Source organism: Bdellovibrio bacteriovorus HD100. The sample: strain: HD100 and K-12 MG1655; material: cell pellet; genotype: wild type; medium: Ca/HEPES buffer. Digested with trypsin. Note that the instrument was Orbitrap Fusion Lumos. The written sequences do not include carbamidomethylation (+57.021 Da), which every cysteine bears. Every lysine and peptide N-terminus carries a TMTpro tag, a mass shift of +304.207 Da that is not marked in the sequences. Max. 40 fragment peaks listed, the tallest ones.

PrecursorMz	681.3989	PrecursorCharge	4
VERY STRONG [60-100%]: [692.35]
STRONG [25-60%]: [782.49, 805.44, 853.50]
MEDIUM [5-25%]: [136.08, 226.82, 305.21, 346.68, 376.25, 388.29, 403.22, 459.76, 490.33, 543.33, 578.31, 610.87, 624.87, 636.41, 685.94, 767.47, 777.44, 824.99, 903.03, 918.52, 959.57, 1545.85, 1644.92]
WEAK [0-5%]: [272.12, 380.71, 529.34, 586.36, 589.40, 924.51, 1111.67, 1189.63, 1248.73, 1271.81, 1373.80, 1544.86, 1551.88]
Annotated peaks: y5 586.36; y7 782.49; y9 1271.81; y9²⁺ 636.41; y10²⁺ 685.94; y11²⁺ 767.47; y12²⁺ 824.99; y13²⁺ 853.50; y14²⁺ 903.03; y15²⁺ 959.57; b1 376.25; b3 578.31; b4 692.35; b5 805.44; b6 918.52; b9 1189.63; a5 777.44; VGD internal 272.12; GK internal 490.33; VGK internal 589.40; immonium Y 136.08; whole tag 305.21
Candidate: ASDNILVGDYVGKPVVQALR
Confidence in the match: very strong, 99%
Not ruled out: none
Elemental formula: C110[13C]14H206N28[15N]4O35
Theoretical neutral mass: 2721.5674 Da
Cleavages seen: 12 of 19
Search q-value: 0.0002
Protein match: Putative signal peptide protein containing LysM motif (Bd2473, Q6MKC8)
Location: 487-506
Taxon: Bdellovibrio bacteriovorus
Order not shown by the fragments: S2-D3, G12-K13, P14-V15, V16-R20